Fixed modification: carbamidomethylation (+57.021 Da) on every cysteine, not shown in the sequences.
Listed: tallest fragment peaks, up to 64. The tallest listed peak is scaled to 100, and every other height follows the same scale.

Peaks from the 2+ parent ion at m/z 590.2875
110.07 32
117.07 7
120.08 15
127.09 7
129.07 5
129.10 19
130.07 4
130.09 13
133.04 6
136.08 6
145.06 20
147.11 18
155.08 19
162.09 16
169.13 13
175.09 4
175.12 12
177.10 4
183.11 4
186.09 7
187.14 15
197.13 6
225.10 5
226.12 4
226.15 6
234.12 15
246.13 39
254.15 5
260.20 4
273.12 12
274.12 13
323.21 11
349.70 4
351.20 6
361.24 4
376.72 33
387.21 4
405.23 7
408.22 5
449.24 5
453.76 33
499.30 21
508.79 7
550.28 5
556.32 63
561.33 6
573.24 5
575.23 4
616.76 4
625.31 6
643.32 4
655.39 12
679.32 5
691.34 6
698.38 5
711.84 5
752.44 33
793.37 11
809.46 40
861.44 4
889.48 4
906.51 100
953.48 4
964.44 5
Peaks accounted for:
| m/z | ion |
|---|---|
| 147.11 | y1 |
| 449.24 | y4 |
| 550.28 | y5 |
| 679.32 | y6 |
| 793.37 | y7 |
| 274.12 | b2 |
| 387.21 | b3 |
| 129.10 | y1-18 |
| 130.09 | y1-17 |
| 133.04 | a1 |
| 246.13 | a2 |
Rank 1: CLLNETTNSK, probability 0.90
Modified residues: only the fixed ones
Calculated monoisotopic mass: 1178.5601 Da
Mass error: +0.3 ppm
Intensity explained: 17%
Protein match: DNA-directed RNA polymerase I subunit RPA1 (Polr1a, O35134)
Location: 1559-1568
Taxon: Mus musculus
Precursor neutral mass: 1178.560 Da
Stretches of unproven order: C1-L2, T7-S9
Probable co-eluting peptide: SGQPGPVGPAGVR/2 at m/z 589.82, with b2 145.06, y1 175.12, b3 273.12, y5 499.30, y6 556.32, y7 655.39, y8 752.44, y9 809.46, y10 906.51

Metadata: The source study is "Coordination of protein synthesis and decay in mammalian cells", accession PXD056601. The material is from Mus musculus. Protein digestion was performed with trypsin. MS instrument: Orbitrap Exploris 480 | fragmentation: HCD.